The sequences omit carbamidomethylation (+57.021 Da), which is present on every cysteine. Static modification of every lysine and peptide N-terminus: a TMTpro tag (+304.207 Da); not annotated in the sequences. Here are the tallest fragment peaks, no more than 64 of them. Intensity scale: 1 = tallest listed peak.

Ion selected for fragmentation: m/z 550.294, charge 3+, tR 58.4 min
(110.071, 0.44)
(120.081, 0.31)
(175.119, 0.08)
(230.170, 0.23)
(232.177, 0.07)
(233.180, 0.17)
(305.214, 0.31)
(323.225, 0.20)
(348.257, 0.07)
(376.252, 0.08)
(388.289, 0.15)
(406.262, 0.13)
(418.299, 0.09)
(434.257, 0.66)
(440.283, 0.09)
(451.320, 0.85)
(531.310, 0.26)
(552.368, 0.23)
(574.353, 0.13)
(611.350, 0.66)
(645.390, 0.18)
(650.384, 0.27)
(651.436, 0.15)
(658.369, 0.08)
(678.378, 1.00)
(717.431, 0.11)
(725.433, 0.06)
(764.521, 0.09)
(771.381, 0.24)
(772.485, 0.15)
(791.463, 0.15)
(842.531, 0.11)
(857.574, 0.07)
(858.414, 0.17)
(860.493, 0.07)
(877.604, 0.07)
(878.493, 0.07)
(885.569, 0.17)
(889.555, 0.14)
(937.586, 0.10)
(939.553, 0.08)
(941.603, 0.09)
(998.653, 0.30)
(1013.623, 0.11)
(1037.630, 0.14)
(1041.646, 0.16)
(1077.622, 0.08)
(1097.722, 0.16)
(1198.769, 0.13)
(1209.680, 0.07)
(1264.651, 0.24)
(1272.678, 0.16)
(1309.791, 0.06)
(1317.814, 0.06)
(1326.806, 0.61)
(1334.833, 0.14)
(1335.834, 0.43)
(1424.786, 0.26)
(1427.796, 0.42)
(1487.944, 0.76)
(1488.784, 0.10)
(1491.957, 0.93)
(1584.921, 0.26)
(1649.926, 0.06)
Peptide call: EPFLSCCK
P(correct): 0.99
Modified residues: only the fixed ones | Elemental formula: C60[13C]14H119N13[15N]4O20S2 | Explained intensity: 35% | Bond coverage: 7 of 7 | Residues whose order the peaks leave open: none
Annotated peaks:
451.320  y1
611.350  y2
771.381  y3
858.414  y4
434.257  b1
531.310  b2
678.378  b3
791.463  b4
878.493  b5
406.262  a1
650.384  a3
120.081  immonium F
305.214  tag ion

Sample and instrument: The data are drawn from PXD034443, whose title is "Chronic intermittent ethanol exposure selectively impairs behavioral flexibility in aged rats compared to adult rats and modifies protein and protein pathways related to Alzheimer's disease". The material is from Rattus norvegicus. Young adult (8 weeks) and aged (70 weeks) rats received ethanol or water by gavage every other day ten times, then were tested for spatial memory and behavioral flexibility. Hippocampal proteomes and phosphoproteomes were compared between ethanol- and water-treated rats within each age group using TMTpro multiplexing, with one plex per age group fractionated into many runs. Sample conditions: material: hippocampus; time: aged (70 weeks old at start); tmt mix: ethanol gavage and water gavage rats; fraction: 8. Digestion enzyme: trypsin. The data come from Q Exactive HF.